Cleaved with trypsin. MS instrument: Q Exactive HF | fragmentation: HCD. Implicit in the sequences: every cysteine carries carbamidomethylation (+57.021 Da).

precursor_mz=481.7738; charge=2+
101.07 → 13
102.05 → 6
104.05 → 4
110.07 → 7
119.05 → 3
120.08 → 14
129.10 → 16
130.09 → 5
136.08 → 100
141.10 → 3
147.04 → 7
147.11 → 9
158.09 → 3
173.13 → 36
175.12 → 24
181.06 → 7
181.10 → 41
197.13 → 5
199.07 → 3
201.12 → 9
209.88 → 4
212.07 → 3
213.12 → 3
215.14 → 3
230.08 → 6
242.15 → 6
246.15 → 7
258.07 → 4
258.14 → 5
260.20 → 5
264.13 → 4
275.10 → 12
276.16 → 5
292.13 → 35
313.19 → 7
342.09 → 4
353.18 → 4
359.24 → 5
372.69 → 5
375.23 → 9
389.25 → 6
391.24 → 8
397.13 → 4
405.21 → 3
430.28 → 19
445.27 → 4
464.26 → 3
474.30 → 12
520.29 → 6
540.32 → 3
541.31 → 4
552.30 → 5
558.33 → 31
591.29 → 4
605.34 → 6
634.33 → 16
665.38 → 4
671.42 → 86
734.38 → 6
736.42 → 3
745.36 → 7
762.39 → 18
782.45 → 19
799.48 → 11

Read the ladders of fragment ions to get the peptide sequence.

The precursor's neutral mass is 961.533 Da, given m/z 481.7738 and charge 2+.

y ladder from the C-terminus, baseline water + proton = 19.018:
y1 175.12: +156.10 = R
y2 246.15: +71.03 = A
y3 359.24: +113.09 = L/I
y4 430.28: +71.04 = A
y5 558.33: +128.05 = Q
y6 671.42: +113.09 = L/I
y7 799.48: +128.06 = Q
From the last y ion to the intact peptide (MH+): 163.06 = Y

Starting from a proton (1.007), the b series reads from the N-terminus:
b2 292.13: +291.12 = tentatively Q + Y, order unknown
b3 405.21: +113.08 = L/I

We match the spectrum to YQLQAIAR, calculated mass 961.535 Da. These steps cannot tell L from I.

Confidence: 0.99
What each peak is:
mz,ion
101.07,imm. Q
136.08,imm. Y
158.09,y1-NH3
175.12,y1
242.15,int. QL
246.15,y2
264.13,a2
275.10,b2-NH3
292.13,b2
313.19,int. LQA
359.24,y3
405.21,b3
430.28,y4
541.31,y5-NH3
558.33,y5
671.42,y6
782.45,y7-NH3
799.48,y7